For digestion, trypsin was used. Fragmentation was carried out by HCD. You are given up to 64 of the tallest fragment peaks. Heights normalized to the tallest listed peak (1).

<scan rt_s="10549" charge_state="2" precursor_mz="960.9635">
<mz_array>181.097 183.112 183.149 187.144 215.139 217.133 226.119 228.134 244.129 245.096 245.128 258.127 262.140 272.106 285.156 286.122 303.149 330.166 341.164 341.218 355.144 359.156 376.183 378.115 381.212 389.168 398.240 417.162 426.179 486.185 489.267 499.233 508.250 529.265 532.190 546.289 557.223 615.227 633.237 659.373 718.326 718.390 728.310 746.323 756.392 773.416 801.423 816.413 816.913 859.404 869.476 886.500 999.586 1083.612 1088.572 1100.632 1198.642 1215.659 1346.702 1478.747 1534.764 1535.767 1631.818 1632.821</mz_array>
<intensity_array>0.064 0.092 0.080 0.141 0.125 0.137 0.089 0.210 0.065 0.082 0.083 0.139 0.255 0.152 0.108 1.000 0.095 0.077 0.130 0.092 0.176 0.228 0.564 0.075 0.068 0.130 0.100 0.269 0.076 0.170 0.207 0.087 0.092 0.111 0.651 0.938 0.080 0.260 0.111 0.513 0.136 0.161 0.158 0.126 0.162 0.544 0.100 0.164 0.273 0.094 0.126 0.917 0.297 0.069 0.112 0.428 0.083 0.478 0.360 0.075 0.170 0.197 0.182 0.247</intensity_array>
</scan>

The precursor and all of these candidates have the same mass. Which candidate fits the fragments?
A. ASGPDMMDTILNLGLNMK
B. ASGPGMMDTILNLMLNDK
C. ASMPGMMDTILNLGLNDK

ASMPGMMDTILNLGLNDK, option C. Ion types: b and y; matched: 0 for A, 3 for B and 14 for C.

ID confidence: 99%
Peak identities: int(TI-CO) = 187.144; int(TI) = 215.139; int(LN) = 228.134; y_2-H2O = 244.129; y_2 = 262.140; b_3-H2O = 272.106; int(NLG) = 285.156; int(MPG) = 286.122; int(DTI) = 330.166; int(ILN) = 341.218; y_3-NH3 = 359.156; y_3 = 376.183; int(MMD) = 378.115; int(LNLG) = 398.240; int(MPGM) = 417.162; b_5-H2O = 426.179; y_4 = 489.267; y_5-NH3 = 529.265; int(PGMMD) = 532.190; y_5 = 546.289; b_6-H2O = 557.223; int(PGMMDT) = 633.237; y_6 = 659.373; y_7-NH3 = 756.392; y_7 = 773.416; y_15^2 = 816.413; y_15^2 13C = 816.913; y_8-NH3 = 869.476; y_8 = 886.500; y_9 = 999.586; y_10-NH3 = 1083.612; y_10 = 1100.632; y_11-NH3 = 1198.642; y_11 = 1215.659; y_12 = 1346.702; y_14 = 1534.764; y_14 13C = 1535.767; y_15 = 1631.818; y_15 13C = 1632.821